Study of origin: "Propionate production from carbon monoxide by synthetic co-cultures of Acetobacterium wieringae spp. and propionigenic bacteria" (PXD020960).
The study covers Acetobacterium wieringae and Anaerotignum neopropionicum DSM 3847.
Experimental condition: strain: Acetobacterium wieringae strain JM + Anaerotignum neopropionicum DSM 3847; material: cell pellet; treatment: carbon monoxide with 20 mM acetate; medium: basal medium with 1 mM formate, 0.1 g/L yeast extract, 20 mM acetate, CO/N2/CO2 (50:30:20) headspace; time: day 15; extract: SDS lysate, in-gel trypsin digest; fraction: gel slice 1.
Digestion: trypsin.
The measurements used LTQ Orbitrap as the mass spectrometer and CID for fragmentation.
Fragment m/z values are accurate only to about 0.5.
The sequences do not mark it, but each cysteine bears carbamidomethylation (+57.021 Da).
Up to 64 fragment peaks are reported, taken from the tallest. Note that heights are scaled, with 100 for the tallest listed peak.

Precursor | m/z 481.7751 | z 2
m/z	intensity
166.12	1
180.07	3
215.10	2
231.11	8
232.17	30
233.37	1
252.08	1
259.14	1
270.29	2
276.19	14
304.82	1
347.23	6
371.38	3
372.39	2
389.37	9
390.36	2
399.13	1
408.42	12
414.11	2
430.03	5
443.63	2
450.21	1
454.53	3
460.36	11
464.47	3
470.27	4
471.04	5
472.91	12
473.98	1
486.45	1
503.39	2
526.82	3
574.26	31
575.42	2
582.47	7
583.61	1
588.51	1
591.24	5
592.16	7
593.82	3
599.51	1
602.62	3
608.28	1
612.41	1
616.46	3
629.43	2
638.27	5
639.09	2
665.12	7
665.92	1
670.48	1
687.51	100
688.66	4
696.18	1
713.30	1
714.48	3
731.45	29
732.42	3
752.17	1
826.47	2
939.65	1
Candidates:
1. FKLNIDGR - almost certain, 99%
Chemical formula: C43H71N13O12
Backbone bonds with an ion: 6 of 7
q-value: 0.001
Protein match: Molybdopterin-dependent oxidoreductase (FXB42_01835, A0A5D0WW32)
Taxon: Acetobacterium wieringae
Annotated peaks: 231.11 [y4^2]; 232.17 [y2]; 276.19 [b2]; 347.23 [y3]; 371.38 [b3-H2O]; 389.37 [b3]; 390.36 [b3 M+1]; 408.42 [y7^2]; 460.36 [y4]; 472.91 [precursor-H2O^2]; 503.39 [b4]; 574.26 [y5]; 575.42 [y5 M+1]; 616.46 [b5]; 687.51 [y6]; 688.66 [y6 M+1]; 714.48 [b6-NH3]; 731.45 [b6]; 732.42 [b6 M+1]